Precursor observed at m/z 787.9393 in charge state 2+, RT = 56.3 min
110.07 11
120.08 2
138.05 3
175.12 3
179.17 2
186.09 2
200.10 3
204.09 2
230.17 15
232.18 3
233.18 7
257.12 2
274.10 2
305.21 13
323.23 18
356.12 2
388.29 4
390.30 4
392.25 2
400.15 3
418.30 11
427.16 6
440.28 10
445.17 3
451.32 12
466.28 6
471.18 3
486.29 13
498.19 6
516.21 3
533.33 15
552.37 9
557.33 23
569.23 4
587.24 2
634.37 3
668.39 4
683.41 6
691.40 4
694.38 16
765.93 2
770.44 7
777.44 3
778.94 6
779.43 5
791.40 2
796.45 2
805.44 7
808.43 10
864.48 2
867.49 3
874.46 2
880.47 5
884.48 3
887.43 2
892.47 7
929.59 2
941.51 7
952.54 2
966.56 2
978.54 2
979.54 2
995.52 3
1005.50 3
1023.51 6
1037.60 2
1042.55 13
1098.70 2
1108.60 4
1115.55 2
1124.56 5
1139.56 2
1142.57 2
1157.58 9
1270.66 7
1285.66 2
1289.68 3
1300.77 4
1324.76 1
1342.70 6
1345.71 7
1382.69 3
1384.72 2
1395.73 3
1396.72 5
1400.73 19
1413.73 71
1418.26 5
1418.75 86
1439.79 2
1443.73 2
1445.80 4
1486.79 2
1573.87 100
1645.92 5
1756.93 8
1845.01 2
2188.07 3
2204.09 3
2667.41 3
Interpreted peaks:
305.21,intact tag
390.30,a1
418.30,b1
451.32,y1
533.33,b2
552.37,y2
634.37,b3
683.41,y3
691.40,b4
770.44,y4
777.44,a5
778.94,parent-H2O^2
779.43,parent-NH3^2
805.44,b5
864.48,a6
874.46,b6-H2O
884.48,y5
892.47,b6
941.51,y6
995.52,a7
1005.50,b7-H2O
1023.51,b7
1042.55,y7
1124.56,b8
1157.58,y8
Rank 1: [+304.2071]-LDTGNSMTK[+304.2071] (99%)
Molecular formula: C54[13C]14H117N13[15N]4O22S | Calculated mass: 1573.8631 Da | Share of listed intensity explained: 22% | Protein: Centrosomal protein of 41 kDa (Cep41, A6IEH4) | Organism: Rattus norvegicus | Observed mass: 1573.864 Da | Order not shown by the fragments: none

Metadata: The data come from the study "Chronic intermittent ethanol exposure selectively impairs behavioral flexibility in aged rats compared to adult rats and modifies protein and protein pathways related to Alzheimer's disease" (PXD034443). Sample species: Rattus norvegicus. The sample: material: hippocampus; time: young adult (8 weeks old at start); tmt mix: ethanol gavage and water gavage rats; fraction: 5. The protein sample was treated with trypsin for digestion. What were the spectra measured on? Q Exactive HF.